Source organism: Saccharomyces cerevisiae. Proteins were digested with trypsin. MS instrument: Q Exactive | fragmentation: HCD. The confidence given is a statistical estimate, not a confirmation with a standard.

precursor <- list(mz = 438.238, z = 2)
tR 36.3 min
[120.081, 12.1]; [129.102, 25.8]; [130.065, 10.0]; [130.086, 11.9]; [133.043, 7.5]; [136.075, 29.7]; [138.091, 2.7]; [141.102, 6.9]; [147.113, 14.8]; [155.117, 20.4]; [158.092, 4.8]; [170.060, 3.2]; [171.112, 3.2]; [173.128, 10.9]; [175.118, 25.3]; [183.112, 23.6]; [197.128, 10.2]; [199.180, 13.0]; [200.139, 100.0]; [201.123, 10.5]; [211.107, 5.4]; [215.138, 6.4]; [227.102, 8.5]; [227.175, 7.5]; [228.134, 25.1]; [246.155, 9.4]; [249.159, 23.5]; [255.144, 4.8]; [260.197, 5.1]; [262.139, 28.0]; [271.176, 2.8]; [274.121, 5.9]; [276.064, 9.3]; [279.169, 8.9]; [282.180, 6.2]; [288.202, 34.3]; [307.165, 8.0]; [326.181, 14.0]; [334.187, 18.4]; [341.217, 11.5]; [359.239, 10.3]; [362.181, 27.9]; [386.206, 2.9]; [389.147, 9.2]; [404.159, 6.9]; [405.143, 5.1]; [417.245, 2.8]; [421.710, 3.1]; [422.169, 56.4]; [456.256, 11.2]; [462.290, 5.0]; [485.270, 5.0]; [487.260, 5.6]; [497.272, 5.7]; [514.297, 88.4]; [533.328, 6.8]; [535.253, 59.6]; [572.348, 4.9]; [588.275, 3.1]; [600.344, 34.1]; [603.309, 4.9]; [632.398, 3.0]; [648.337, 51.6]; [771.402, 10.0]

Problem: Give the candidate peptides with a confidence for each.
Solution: NLILC[Carbamidomethyl]DK
Est. probability: 0.99

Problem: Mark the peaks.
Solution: y1-H2O at 129.102; y1-NH3 at 130.086; Imm-C(cam) at 133.043; y1 at 147.113; a2 at 200.139; b2-NH3 at 211.107; b2 at 228.134; y2 at 262.139; b3 at 341.217; int. LC[Carbamidomethyl]D at 389.147; y3-H2O at 404.159; y3-NH3 at 405.143; y3 at 422.169; y4 at 535.253; y5 at 648.337

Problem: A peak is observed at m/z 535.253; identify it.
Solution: It is y4 at m/z 535.253: the last 4 residues (LCDK), charge 1+.